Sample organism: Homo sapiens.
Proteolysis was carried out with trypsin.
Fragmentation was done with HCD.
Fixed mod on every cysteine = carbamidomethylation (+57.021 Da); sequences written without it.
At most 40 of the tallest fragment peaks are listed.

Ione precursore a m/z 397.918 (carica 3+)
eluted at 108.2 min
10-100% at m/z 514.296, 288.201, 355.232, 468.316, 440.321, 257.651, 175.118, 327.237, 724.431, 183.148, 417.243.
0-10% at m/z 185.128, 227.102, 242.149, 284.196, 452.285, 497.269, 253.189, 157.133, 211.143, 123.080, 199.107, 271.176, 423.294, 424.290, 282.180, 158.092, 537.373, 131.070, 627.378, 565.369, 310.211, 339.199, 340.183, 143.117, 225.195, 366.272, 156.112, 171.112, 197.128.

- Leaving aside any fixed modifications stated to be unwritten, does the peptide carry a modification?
  No, there is none to report.

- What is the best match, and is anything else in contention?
  LALGIPLPELR (prob. 0.99)

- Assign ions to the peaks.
    175.118 y1
  288.201 y2
  417.243 y3
  514.296 y4
  257.651 y4++
  627.378 y5
  724.431 y6
  185.128 b2
  355.232 b4
  468.316 b5
  565.369 b6
  158.092 y1-NH3
  271.176 y2-NH3
  497.269 y4-NH3
  157.133 a2
  327.237 a4
  440.321 a5
  537.373 a6
  143.117 internal-LG-CO
  171.112 internal-LG
  183.148 internal-IP-CO
  199.107 internal-PE-CO
  211.143 internal-IP
  227.102 internal-PE
  242.149 internal-ALG
  284.196 internal-LGI
  340.183 internal-LPE

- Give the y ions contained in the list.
  y1, y2, y3, y4, y5 and y6.